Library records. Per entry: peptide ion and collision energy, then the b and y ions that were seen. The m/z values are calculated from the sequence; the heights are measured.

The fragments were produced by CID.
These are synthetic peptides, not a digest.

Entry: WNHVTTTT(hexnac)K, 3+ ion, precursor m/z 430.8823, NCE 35
269.132 110 b4++
276.647 40 y3++
301.130 230 b2
319.656 480 b5++
327.171 100 y4++
370.180 230 b6++
377.695 120 y5++
420.704 110 b7++
438.188 200 b3
451.240 190 y2
495.759 100 y7++
552.288 999 y3
572.767 10 b8++
638.305 110 b5
653.335 470 y4
739.352 30 b6
754.383 250 y5
840.400 10 b7

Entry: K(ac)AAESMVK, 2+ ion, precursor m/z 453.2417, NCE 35
147.113 60 y1
242.150 230 b2
246.181 40 y2
313.187 130 b3
330.655 10 b6++
377.222 20 y3
380.189 10 b7++
442.230 90 b4
464.254 100 y4
529.262 20 b5
593.296 160 y5
660.302 40 b6
664.333 999 y6
735.371 230 y7
759.371 100 b7

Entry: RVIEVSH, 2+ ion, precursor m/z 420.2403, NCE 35
156.077 577 y1
243.109 244 y2
342.177 200 y3
342.706 55 b6++
369.261 78 b3
471.220 33 y4
498.303 278 b4
584.304 22 y5
597.372 455 b5
683.372 33 y6
684.404 999 b6

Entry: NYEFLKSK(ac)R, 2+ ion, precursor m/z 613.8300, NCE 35
175.119 20 y1
278.114 370 b2
280.679 20 y4++
337.221 30 y5++
345.224 160 y2
398.205 10 b6++
407.156 500 b3
410.756 140 y6++
432.257 999 y3
441.721 40 b7++
475.277 480 y7++
526.774 80 b8++
554.225 310 b4
556.809 529 y8++
560.352 819 y4
667.309 210 b5
673.436 599 y5
795.404 40 b6
820.504 819 y6
882.436 90 b7
949.547 519 y7
1052.541 80 b8
1112.610 10 y8